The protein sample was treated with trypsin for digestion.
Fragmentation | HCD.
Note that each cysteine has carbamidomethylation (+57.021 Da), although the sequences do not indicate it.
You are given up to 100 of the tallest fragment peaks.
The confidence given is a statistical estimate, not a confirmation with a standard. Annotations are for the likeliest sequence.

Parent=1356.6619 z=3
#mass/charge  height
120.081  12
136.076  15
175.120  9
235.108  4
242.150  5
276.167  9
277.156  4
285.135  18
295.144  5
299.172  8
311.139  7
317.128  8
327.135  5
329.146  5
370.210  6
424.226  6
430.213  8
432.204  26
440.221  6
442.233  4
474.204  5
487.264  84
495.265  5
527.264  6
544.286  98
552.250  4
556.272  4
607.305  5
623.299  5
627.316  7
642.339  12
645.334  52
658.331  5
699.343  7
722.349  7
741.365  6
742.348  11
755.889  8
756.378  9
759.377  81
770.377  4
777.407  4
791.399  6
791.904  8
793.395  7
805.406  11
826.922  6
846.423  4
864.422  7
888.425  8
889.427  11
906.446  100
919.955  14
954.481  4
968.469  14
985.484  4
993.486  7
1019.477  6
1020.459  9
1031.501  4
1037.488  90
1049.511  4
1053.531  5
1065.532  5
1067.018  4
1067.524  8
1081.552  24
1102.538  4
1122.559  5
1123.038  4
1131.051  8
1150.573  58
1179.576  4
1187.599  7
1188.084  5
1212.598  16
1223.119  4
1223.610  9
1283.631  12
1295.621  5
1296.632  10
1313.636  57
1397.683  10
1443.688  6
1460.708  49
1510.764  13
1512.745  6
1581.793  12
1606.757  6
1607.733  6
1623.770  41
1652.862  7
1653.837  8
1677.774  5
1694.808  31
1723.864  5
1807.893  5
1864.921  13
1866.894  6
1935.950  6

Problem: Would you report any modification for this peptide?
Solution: None to report.

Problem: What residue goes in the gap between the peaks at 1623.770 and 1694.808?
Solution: The interval measures 71.038 and matches alanine (A), residue mass 71.037.

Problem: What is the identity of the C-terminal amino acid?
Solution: Arginine, i.e. R.

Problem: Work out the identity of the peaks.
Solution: 175.120 [y1 +R], 276.167 [y2 +T], 487.264 [y4 +PN], 544.286 [y5 +G], 645.334 [y6 +T], 759.377 [y7 +N], 906.446 [y8 +F], 1037.488 [y9 +M], 1150.573 [y10 +L], 1313.636 [y11 +Y], 1460.708 [y12 +F], 1623.770 [y13 +Y], 1694.808 [y14 +A], 1807.893 [y15 +L], 1864.921 [y16 +G], 1935.950 [y17 +A], 285.135 [b2 +FH], 432.204 [b3 +F], 642.339 [b5 +PI], 805.406 [b6 +Y], 968.469 [b7 +Y], 1081.552 [b8 +L], 1212.598 [b9 +M], 1283.631 [b10 +A], 1397.683 [b11 +N], 699.343 [b11^2+], 1510.764 [b12 +L], 755.889 [b12^2+], 1581.793 [b13 +A], 791.399 [b13^2+], 826.922 [b14^2+ +A], 1723.864 [b15 +A], 919.955 [b16^2+ +D], 993.486 [b17^2+ +F], 1067.018 [b18^2+ +F], 1102.538 [b19^2+ +A], 1131.051 [b20^2+ +G], 1187.599 [b21^2+ +L], 1223.119 [b22^2+ +A], 527.264 [y5-NH3], 627.316 [y6-H2O], 741.365 [y7-H2O], 742.348 [y7-NH3], 889.427 [y8-NH3], 1019.477 [y9-H2O], 1020.459 [y9-NH3], 1295.621 [y11-H2O], 1443.688 [y12-NH3], 722.349 [y12-NH3^2+], 1606.757 [y13-NH3], 1677.774 [y14-NH3], 777.407 [a6], 235.108 [internal AY], 242.150 [internal AGL], 277.156 [internal IY], 295.144 [internal FF], 299.172 [internal ANL], 311.139 [internal YF], 317.128 [internal MAN], 327.135 [internal YY], 329.146 [internal AAAD], 370.210 [internal ANLA], 424.226 [internal FYL], 430.213 [internal LMAN], 440.221 [internal IYY], 474.204 [internal YFY], 495.265 [internal LAYF], 120.081 [imm F], 136.076 [imm Y], 791.904 [b13^2+ 13C], 1067.524 [b18^2+ 13C]

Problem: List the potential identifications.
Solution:
1. FHFPIYYLMANLAAADFFAGLAYFYLMFNTGPNTR (high, 99%)

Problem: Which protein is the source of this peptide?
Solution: Lysophosphatidic acid receptor 1 (LPAR1, Q92633), residues 80 to 114.

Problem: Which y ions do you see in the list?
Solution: y1, y2, y4, y5, y6, y7, y8, y9, y10, y11, y12, y13, y14, y15, y16 and y17.

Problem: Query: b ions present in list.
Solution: b2, b3, b5, b6, b7, b8, b9, b10, b11, b12, b13, b14, b15, b16, b17, b18, b19, b20, b21 and b22.